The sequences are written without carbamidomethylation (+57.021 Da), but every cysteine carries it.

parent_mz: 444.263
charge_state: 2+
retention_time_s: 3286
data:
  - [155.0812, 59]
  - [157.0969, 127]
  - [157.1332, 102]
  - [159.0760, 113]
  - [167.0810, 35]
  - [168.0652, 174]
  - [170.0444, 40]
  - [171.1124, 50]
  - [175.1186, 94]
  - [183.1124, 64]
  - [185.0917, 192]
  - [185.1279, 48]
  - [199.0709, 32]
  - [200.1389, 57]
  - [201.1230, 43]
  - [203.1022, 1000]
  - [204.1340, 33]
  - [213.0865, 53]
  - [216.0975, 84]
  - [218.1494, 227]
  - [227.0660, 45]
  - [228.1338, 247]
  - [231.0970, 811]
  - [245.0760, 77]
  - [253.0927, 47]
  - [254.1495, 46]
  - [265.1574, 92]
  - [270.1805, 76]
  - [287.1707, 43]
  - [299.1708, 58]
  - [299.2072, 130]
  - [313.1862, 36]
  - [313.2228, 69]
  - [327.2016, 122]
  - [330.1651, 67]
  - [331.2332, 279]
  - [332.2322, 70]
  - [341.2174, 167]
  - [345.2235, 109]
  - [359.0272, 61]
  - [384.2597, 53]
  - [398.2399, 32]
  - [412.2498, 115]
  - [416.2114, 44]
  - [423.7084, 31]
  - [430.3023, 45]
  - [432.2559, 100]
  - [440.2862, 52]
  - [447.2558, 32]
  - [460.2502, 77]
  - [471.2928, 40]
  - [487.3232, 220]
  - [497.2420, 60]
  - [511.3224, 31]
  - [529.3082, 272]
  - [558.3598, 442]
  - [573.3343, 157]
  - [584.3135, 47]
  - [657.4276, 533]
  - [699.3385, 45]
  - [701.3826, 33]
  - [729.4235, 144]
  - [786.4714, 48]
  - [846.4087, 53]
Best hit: TEVAGVLAK
Reliability: high
Matched intensity: 61% | Source protein: Xanthine dehydrogenase family protein, medium subunit (SPOA0412, Q5LKG9) | Position in protein: 265-273 | Residues the ladder does not order: A8-K9
Ion assignments: a2 203.10, b2 231.10, y7 657.43, y6 558.36, y3 331.23, int(VAG) 228.13, y2 218.15, y5 487.32, int(AGVL) 341.22, int(GV) 157.10, int(VAGV) 327.20, int(LA-CO) 157.13, int(GVL) 270.18, y3-H2O 313.22, b3 330.17, y2-H2O 200.14, b2-H2O 213.09, int(VA) 171.11, int(LA) 185.13, y8 786.47, y4 430.30, y2-NH3 201.12

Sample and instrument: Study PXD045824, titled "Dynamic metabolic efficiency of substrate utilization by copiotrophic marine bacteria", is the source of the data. Organisms in this study: Alteromonas macleodii and Ruegeria pomeroyi DSS-3. The sample: strain: DSS-3; material: cells; medium: acetate. Proteolysis: trypsin. Instrument | Orbitrap Fusion.